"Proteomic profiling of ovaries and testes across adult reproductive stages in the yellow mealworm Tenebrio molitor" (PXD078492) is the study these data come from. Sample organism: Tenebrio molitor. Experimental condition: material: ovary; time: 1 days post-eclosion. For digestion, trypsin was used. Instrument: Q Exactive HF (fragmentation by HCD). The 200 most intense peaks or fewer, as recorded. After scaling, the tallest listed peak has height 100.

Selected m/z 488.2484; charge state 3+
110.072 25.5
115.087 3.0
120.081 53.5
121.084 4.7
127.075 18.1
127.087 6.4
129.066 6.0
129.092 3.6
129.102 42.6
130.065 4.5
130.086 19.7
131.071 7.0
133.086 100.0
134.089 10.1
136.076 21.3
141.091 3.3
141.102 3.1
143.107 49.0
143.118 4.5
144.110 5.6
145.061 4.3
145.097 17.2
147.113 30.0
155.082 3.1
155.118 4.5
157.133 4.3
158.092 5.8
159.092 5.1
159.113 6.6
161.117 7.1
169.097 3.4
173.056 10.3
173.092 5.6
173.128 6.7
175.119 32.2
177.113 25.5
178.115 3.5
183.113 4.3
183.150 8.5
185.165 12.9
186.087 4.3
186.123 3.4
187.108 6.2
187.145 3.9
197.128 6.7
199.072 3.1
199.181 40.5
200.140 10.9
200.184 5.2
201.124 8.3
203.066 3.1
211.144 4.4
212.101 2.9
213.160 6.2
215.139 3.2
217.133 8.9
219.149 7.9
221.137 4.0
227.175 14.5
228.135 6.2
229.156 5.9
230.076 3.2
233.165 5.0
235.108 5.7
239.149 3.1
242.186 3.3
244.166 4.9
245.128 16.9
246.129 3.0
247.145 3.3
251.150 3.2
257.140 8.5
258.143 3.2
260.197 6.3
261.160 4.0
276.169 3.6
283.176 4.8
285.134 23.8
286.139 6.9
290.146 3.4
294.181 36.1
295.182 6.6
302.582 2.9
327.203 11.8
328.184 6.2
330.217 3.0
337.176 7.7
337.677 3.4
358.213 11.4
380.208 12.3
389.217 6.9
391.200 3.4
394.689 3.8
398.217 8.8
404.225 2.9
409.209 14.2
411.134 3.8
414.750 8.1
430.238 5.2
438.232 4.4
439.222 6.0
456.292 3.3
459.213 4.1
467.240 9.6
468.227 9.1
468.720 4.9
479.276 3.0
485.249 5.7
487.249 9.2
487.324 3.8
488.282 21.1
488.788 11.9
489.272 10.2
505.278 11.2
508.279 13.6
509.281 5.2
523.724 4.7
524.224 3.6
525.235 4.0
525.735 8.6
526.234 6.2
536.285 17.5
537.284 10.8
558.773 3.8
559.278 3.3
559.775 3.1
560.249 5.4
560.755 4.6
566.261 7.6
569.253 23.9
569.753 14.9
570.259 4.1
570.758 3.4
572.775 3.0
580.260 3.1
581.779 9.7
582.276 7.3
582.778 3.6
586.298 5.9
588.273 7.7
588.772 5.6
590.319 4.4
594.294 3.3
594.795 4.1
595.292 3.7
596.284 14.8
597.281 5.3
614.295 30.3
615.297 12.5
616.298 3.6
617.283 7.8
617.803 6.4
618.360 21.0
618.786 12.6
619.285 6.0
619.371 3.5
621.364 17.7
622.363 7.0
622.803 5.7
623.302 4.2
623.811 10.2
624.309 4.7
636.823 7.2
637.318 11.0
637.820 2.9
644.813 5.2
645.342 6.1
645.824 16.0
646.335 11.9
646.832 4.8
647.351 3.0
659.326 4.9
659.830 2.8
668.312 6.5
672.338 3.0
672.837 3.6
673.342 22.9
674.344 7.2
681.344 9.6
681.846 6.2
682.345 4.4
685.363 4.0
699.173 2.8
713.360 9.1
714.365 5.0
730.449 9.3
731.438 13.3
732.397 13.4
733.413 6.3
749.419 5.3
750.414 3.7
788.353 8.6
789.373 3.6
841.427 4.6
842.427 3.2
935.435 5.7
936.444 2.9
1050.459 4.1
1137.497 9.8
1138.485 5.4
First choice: LLVSDFDHFVDR, 0.99
Precursor mass error: -1.3 ppm
Explained intensity: 22%
Bond coverage: 10 of 11
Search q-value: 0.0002
From protein: C2H2-type domain-containing protein (GEV33_010176, A0A8J6L6X0)
Location: 937-948
Species: Tenebrio molitor
Precursor neutral mass: 1461.723 Da
Order not shown by the fragments: none
Peak identities: 175.119 is y1 +R; 290.146 is y2 +D; 389.217 is y3 +V; 536.285 is y4 +F; 673.342 is y5 +H; 337.176 is y5^2; 394.689 is y6^2 +D; 935.435 is y7 +F; 468.227 is y7^2; 1050.459 is y8 +D; 525.735 is y8^2; 1137.497 is y9 +S; 569.253 is y9^2; 618.786 is y10^2 +V; 227.175 is b2 +LL; 644.813 is b11^2; 158.092 is y1-NH3; 459.213 is y7-H2O^2; 560.249 is y9-H2O^2; 199.181 is a2; 110.072 is Imm-H; 120.081 is Imm-F; 121.084 is Imm-F M+1; 200.184 is a2 M+1; 337.677 is y5^2 M+1; 526.234 is y8^2 M+1; 537.284 is y4 M+1; 560.755 is y9-H2O^2 M+1; 569.753 is y9^2 M+1; 570.259 is y9^2 M+2; 570.758 is y9^2 M+3; 619.285 is y10^2 M+1; 674.344 is y5 M+1; 936.444 is y7 M+1